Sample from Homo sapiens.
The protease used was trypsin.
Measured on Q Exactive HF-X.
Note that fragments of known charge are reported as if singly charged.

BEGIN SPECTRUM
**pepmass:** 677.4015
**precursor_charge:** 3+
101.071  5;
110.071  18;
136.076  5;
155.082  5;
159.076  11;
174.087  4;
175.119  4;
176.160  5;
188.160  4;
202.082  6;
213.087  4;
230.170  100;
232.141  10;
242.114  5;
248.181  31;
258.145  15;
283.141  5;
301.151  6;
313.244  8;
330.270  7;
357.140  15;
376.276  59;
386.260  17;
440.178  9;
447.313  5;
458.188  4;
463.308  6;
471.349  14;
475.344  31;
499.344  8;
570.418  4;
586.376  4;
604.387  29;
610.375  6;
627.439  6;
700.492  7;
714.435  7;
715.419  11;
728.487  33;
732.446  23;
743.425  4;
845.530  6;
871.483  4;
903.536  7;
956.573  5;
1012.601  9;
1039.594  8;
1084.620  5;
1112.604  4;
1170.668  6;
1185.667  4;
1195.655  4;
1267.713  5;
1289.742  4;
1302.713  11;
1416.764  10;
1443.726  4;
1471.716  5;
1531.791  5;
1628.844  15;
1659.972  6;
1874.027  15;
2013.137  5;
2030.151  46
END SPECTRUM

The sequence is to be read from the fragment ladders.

Precursor: m/z 677.4015; charge: 3+; neutral mass: 2029.183 Da.

y ions: C-terminus first, starting mass water plus a proton (19.018):
y1 376.276: +357.258 = K(+229.16)
y2 475.344: +99.068 = V
y3 604.387: +129.043 = E
y4 732.446: +128.059 = Q
y5 845.530: +113.084 = L/I
y 1302.713: +457.183 = a stretch of undetermined residues
y 1659.972: +357.259 = K(+229.16)
Last y -> MH+ (whole peptide): 370.22 = a stretch of undetermined residues

Starting from a proton (1.007), the b series reads from the N-terminus:
b2 159.076: +158.069 = tentatively A + S, or G + T, order unknown
b3 258.145: +99.069 = V
b5 728.487: +470.342 = tentatively K(+229.16) + L/I, order unknown
b 1084.620: +356.133 = a stretch of undetermined residues
b 1185.667: +101.047 = T

Joining the ladders at b 258.145 and y 1659.972: 113.08 = L/I

Partial sequence: {158.069}VLK[TMT6plex]{356.133}TLQEVK[TMT6plex]. Leu and Ile weigh the same, so both are written L.

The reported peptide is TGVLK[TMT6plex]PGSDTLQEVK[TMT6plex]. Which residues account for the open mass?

The gap of 158.069 is TG, calculated 158.069.
The gap of 356.133 is PGSD, calculated 356.133.
Whole peptide: calculated 2029.183 Da, measured 2029.183.

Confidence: very high
What each peak is: y1 = 376.276, y2 = 475.344, y3 = 604.387, y4 = 732.446, y5 = 845.530, y10 = 1302.713, y11 = 1659.972, b2 = 159.076, b3 = 258.145, b5 = 728.487, b9 = 1084.620, b10 = 1185.667, y3-H2O = 586.376, y4-H2O = 714.435, y4-NH3 = 715.419, a5 = 700.492, PGS internal = 242.114, PGSD internal = 357.140, PGSDT internal = 458.188, VLK[TMT6plex] internal = 570.418, GVLK[TMT6plex] internal = 627.439, Imm-Q = 101.071, cleaved tag = 230.170